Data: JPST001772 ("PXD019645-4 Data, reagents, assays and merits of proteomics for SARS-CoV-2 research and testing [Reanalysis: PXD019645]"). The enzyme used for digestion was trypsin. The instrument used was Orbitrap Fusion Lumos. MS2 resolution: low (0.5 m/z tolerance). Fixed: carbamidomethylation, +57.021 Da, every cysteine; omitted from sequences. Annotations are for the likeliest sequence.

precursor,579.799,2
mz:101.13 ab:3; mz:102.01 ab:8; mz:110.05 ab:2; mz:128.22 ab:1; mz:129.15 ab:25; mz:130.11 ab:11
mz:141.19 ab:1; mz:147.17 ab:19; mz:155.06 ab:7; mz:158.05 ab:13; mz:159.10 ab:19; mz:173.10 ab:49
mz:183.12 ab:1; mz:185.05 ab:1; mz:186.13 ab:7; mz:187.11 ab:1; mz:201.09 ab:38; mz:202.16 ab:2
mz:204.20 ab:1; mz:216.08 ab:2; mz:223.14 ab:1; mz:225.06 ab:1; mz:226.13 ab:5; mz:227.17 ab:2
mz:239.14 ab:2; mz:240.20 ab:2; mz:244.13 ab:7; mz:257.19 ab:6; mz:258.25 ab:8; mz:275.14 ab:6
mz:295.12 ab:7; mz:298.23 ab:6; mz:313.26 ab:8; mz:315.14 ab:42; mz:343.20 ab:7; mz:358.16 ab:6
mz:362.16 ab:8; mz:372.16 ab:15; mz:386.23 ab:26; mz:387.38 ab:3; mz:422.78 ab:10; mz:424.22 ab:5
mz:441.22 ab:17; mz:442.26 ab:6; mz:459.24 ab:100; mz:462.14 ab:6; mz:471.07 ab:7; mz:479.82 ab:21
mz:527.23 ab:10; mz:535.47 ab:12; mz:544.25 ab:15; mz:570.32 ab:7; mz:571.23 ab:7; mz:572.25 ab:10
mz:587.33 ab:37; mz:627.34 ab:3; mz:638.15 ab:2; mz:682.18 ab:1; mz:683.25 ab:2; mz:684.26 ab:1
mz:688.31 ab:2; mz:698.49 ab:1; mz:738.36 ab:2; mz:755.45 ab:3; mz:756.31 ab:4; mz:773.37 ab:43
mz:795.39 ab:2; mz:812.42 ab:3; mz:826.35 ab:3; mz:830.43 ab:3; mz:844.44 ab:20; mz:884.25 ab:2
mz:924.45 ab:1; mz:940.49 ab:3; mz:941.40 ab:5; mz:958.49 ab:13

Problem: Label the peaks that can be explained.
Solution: 147.17: y1; 275.14: y2; 362.16: y3; 459.24: y4; 587.33: y5; 773.37: y6; 844.44: y7; 422.78: y7^2; 958.49: y8; 479.82: y8^2; 201.09: b2; 315.14: b3; 386.23: b4; 572.25: b5; 129.15: y1-18; 257.19: y2-18; 441.22: y4-18; 570.32: y5-17; 755.45: y6-18; 756.31: y6-17; 826.35: y7-18; 940.49: y8-18; 941.40: y8-17; 535.47: y9-18^2; 298.23: b3-17; 173.10: a2; 358.16: a4; 544.25: y9^2 or a5; 159.10: imm W

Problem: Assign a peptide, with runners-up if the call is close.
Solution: AENAWKPSQK
Confidence in the match: 0.99

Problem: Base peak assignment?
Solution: m/z 459.24 = y4; the last 4 residues (PSQK), charge 1+.

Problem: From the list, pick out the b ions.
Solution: b2, b3, b4 and b5.